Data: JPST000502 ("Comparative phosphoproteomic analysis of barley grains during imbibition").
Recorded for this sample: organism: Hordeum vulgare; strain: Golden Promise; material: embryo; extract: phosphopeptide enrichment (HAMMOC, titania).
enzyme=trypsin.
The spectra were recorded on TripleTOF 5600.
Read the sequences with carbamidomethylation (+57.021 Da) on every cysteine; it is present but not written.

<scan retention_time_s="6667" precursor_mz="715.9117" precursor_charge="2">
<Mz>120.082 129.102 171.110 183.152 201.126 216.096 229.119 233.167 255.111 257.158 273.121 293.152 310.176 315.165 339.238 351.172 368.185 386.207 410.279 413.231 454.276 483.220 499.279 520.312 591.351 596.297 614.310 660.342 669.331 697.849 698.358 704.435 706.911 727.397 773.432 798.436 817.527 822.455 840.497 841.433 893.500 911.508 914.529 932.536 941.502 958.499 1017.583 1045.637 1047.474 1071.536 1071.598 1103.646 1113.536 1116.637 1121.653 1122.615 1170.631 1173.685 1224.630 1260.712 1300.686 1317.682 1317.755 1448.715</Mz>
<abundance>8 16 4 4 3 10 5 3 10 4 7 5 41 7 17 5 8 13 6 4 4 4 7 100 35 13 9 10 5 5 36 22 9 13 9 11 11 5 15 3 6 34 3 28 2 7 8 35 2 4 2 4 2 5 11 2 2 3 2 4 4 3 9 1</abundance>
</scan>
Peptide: LGSQLDILAPIKY
Confidence: 0.65
Competing matches: LGSQIDILAPIKY (0.20)
Mass alone cannot separate the I and L versions.
Annotated peaks for the leading candidate:
y4: 520.312
y2: 310.176
y5: 591.351
y9: 1045.637
b9: 911.508
y8: 932.536
y6: 704.435
int. PIK: 339.238
b8: 840.497
b4: 386.207
b6-H2O: 596.297
b7: 727.397
y7: 817.527
b11: 1121.653
int. SQ: 216.096
int. GSQ-H2O: 255.111
b6: 614.310
p-H2O++: 706.911
y12: 1317.755
b5: 499.279
int. GSQ: 273.121
b9-H2O: 893.500
int. LD: 229.119
y2-NH3: 293.152
y11: 1260.712
b2: 171.110
b11-H2O: 1103.646
y8-H2O: 914.529
y10: 1173.685